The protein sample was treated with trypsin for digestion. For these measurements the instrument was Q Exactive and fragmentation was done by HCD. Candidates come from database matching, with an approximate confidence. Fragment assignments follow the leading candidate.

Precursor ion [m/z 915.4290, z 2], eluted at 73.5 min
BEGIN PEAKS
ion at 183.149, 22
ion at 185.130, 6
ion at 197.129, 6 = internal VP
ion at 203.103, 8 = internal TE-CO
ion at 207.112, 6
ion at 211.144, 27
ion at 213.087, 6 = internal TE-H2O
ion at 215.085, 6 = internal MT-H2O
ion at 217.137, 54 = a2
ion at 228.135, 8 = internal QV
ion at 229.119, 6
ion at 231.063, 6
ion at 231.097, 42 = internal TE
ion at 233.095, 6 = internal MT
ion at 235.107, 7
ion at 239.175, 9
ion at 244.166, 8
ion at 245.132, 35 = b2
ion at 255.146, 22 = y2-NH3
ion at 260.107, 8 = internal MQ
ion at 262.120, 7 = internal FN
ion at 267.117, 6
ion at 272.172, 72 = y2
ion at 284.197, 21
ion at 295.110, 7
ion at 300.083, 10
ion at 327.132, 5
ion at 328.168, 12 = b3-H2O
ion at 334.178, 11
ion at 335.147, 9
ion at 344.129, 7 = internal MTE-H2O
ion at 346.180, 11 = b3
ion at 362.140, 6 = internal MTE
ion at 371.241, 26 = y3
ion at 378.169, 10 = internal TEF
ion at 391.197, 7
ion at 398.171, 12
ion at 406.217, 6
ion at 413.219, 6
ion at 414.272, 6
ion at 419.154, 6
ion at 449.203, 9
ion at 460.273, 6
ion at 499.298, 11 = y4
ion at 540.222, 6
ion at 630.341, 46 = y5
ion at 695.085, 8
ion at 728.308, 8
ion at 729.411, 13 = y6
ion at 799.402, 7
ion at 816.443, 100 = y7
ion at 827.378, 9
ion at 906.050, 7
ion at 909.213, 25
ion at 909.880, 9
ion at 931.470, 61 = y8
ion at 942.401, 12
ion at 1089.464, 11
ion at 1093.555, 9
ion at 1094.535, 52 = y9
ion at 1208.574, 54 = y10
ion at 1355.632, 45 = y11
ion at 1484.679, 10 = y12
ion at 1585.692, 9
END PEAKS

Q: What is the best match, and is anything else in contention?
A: LMTEFNYN(+0.98)SVMQVPR (firm, 99%)